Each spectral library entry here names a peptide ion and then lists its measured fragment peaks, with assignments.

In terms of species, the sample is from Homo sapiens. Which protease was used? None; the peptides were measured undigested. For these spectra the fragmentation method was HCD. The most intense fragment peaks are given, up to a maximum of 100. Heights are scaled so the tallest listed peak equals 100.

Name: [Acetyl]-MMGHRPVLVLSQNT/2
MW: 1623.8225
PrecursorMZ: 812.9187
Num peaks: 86
110.071 4 imm(H)
120.066 4 y1+
129.102 8
133.284 3
143.923 4
149.408 4
153.515 4
178.266 52
181.058 6
195.943 6
210.293 7
213.089 8
216.098 49 y2-H2O+
217.083 18 y2-NH3+
226.081 11
234.109 26 y2+
242.149 9
243.108 10 internal QN
325.411 8
327.130 18
328.117 11
330.141 7 internal SQN
331.123 8
333.427 8
344.156 24 y3-H2O+
345.141 9 y3-NH3+
347.780 8
354.167 8
355.170 13
362.166 8 y3+
412.208 9
426.204 18 b7++
432.176 14 y4-NH3+
455.600 8
468.750 9
482.225 10
482.748 70 b8++
483.242 29
502.711 7
518.285 9
525.207 8
532.282 83 b9++
588.822 37 b10++
604.869 8
623.337 34 b11-H2O++
632.339 10 b11++
655.286 22 b5+
656.276 9
670.733 7
683.404 8
687.359 12 b12-H2O++
706.431 8
711.858 8
719.428 9
750.446 8
753.883 12
757.459 11
757.971 10
761.948 15
766.468 12
769.969 8
770.965 16
772.487 9
779.160 12
794.489 18
803.481 28
803.981 32
804.905 9
806.496 11
807.171 15
823.409 12 a7+
851.396 15 b7+
936.489 19 a8+
964.486 57 b8+
1035.564 47 a9+
1038.488 7
1063.554 100 b9+
1148.639 45 a10+
1176.637 75 b10+
1235.678 17 a11+
1245.659 30 b11-H2O+
1263.680 39 b11+
1320.751 13 y12+
1363.729 18 a12+
1391.731 22 b12+
1515.513 8
ID confidence: near certain

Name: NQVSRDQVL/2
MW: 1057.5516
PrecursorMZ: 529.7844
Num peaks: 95
110.071 7
115.050 2
116.071 2
117.152 1
120.080 6
128.032 2
129.103 25
132.077 32
132.102 16 y1+
133.045 2
133.086 11
136.076 6
159.092 4
170.098 4
175.120 4
177.112 4
178.265 15
185.092 4
188.071 6
201.126 4
203.101 5
209.056 10
212.685 2
215.113 7 a2+
215.138 5
226.083 23 b2-NH3+
231.171 8 y2+
243.109 52 b2+
254.439 2
266.113 5
276.441 3
279.199 19
288.657 4
297.154 4
314.661 5
327.201 11
328.200 4
342.178 12 b3+
342.621 4
361.703 4
363.189 6
365.148 80
365.190 4
379.217 14
379.553 4
383.187 5
383.679 6
397.183 10
397.679 7
405.550 4
414.702 9 b7++
420.548 8
436.157 3
463.761 4 y8-H2O++
467.281 5
472.777 4
487.228 5 internal SRDQ
501.309 5
512.260 4
514.269 4
523.662 4
549.246 6
558.298 7
574.833 4
579.254 10
586.298 15
604.309 4
628.321 8
629.831 6
630.348 13
642.358 10
657.370 6
683.317 4 b6-NH3+
685.367 12
700.347 14
711.375 4
717.390 67 y6+
725.358 6
747.393 4
769.359 5
792.836 4
794.350 8
800.408 9
811.369 8 b7-NH3+
816.457 100 y7+
828.400 38 b7+
832.231 4
899.483 8
910.429 8
927.479 11
928.464 4
954.499 10
997.956 3
1031.101 4
1063.242 4
ID confidence: near certain

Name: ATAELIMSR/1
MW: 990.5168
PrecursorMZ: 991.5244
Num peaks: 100
110.166 48
110.176 21
112.087 8 imm(R-NH3)
146.560 5
155.081 4
157.108 5 y1-H2O+
158.092 7
173.091 8 b2+
175.119 58 y1+
178.261 20
185.056 4
199.181 32 internal LI-CO
201.088 14 internal AE
202.083 4
203.065 7
226.119 17
227.175 21 internal LI
229.118 6
231.061 6
243.134 5 internal EL
244.133 4 b3+
245.125 25
247.871 5
247.899 5
262.151 13 y2+
272.086 4
284.125 4 internal TAE-H2O
286.175 4
300.082 9
302.133 10 internal TAE
314.171 21 internal AEL
316.152 4
318.093 15
329.140 4
342.203 8
344.147 5
345.177 11 a4+
355.161 12 b4-H2O+
356.219 7 internal ELI
357.212 5
359.125 4
373.172 75 b4+
376.165 26
387.114 7
393.191 19 y3+
397.208 6
405.124 6
413.167 8
415.110 9
415.221 14 internal TAEL
427.255 10 internal AELI
431.175 8
433.121 13
440.252 5
441.235 12
450.238 5
457.226 7
458.261 28 a5+
468.245 35 b5-H2O+
486.257 100 b5+
489.250 11 y4-NH3+
502.141 9
506.272 13 y4+
510.300 5
516.260 4
520.153 7
524.277 4
528.307 8
554.322 8
571.345 11 a6+
581.331 17 b6-H2O+
599.342 39 b6+
602.332 9 y5-NH3+
617.172 10
617.294 6
619.360 83 y5+
633.239 5
635.181 8
656.605 4
712.364 4 b7-H2O+
730.247 4
730.379 10 b7+
747.276 4
748.398 5 y6+
799.400 4 b8-H2O+
817.407 4 b8+
819.436 9 y7+
842.350 4
843.343 5
861.341 4
912.470 6
929.501 4
947.501 58
949.502 8
955.506 5
961.509 9
973.513 73 prec-H2O+
974.485 19 prec-NH3+
976.510 5
1000.450 4
ID confidence: near certain

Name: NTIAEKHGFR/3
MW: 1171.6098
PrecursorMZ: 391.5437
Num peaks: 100
110.071 60 imm(H)
115.087 5
129.066 7
129.102 100
130.087 19
136.076 9
143.081 8
143.118 6
147.113 24
149.024 63
157.134 5
167.034 6
171.076 11
171.112 4
173.092 6
175.119 21 y1+
178.257 15
183.113 16
185.128 5
186.124 5
187.143 16
188.104 12 a2+
197.128 14
198.088 6 b2-H2O+
201.122 5
209.140 14
215.139 9
216.134 4
231.123 9
234.144 15
237.135 7
239.150 7
240.134 11
258.638 16 y4++
299.642 5
300.176 8
303.214 8
305.149 16
306.150 59
308.652 7
312.209 13
314.174 4 y5-NH3++
320.721 5
321.177 38
321.222 6
339.195 10
339.530 11
346.182 6
348.166 22
366.180 4
370.258 5
378.700 5
379.209 34 y3+
380.207 6
387.205 7 y6++
416.218 8
422.725 34 y7++
432.259 7
442.240 26
442.748 5
448.222 4
451.748 9
452.260 15
464.787 7
467.765 13
470.763 4
472.766 8
479.272 14 y8++
479.767 7
484.263 6
490.277 4
495.300 5
499.236 4 y4-NH3+
505.319 6
513.316 4
516.267 46 y4+
517.297 36
522.284 5
523.304 14
531.327 9
534.791 7
560.249 7
561.252 7
597.302 10
622.365 4
633.410 5
644.369 11 y5+
663.330 5
665.340 7
700.305 5
701.306 9
718.315 4
719.314 7
756.394 5
773.410 10 y6+
804.413 6
805.405 5
831.442 4
844.442 15 y7+
854.434 6
ID confidence: near certain

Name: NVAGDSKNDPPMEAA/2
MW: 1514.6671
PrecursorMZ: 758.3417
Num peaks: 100
110.071 2
127.087 3
129.102 4
138.055 2
140.959 4
141.103 8
149.045 3
161.092 8 y2+
169.098 8
175.119 4
178.259 15
186.124 100 a2+
197.093 3 b2-NH3+
201.087 3 internal EA
204.086 3
214.119 53 b2+
225.043 3
229.102 2 internal PM
239.096 4
261.091 3 internal ME
267.145 3 b3-H2O+
268.130 4 b3-NH3+
272.124 4 y3-H2O+
281.052 3
285.156 15 b3+
299.062 18
326.156 3 internal PPM
342.178 2 b4+
355.070 5
358.143 5 internal PME
359.030 10
415.039 6
429.089 4
429.184 2 internal PMEA
445.204 2 internal DSKN
455.196 16 internal PPME
491.226 5
499.731 5 b10++
503.111 2
514.301 2
518.230 7 y5+
526.234 7 b6-H2O+
531.176 2
536.344 7
544.258 7
548.256 5 b11++
559.263 2
560.233 2
563.236 2
571.741 2
573.268 2
597.274 3 y6-H2O+
607.266 2 y12-H2O++
614.274 2
615.164 3
615.281 67 y6+
617.254 4
629.333 4
640.245 2
642.397 15
643.400 17
664.200 2
688.289 13
714.435 3
722.447 4
723.444 4
739.462 2
740.472 39
741.429 3
785.352 6
864.381 2
866.381 3
882.396 6
883.395 7 b9-H2O+
884.379 7 b9-NH3+
899.398 3
901.400 26 b9+
937.431 2
946.393 2
970.445 3
972.447 3 y9+
981.438 3 b10-NH3+
998.458 7 b10+
1013.437 9
1027.441 3
1059.485 5 y10+
1071.450 9
1124.481 3
1125.470 4
1142.484 25
1174.490 3 y11+
1178.475 2
1195.487 2
1213.520 12 y12-H2O+
1226.544 4 b12+
1231.522 12 y12+
1284.578 4
1302.557 17 y13+
1355.587 3 b13+
1508.905 2
ID confidence: near certain

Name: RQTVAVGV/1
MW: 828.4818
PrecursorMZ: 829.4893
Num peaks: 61
112.087 3 imm(R-NH3)
146.555 4
157.108 6
171.113 2 internal VA
175.107 2 y2+
178.266 10
207.366 2
240.146 7
268.141 7
270.612 2
282.089 2
285.168 2 b2+
312.799 2
322.345 2
327.165 2
341.198 2
344.612 2
360.957 2
369.188 4
383.193 2
386.214 2 b3+
396.238 2
399.224 2
401.204 7
406.081 2
416.216 5
424.229 7
440.265 5
457.285 4 a4+
467.276 3 b4-H2O+
468.261 5 b4-NH3+
485.283 4 b4+
499.295 2
511.300 4
527.285 2
528.162 3
539.292 17 b5-NH3+
556.320 5 b5+
559.434 2
600.724 2
610.367 9
617.067 2
627.397 8 a6+
638.368 13 b6-NH3+
655.386 7 b6+
684.404 2
695.380 3 b7-NH3+
712.411 5 b7+
713.396 14
729.428 2
730.421 69
768.437 5
785.460 13
787.451 2
794.446 5
795.434 3
811.198 3
811.478 10 prec-H2O+
812.464 100 prec-NH3+
812.643 3
813.503 2
ID confidence: near certain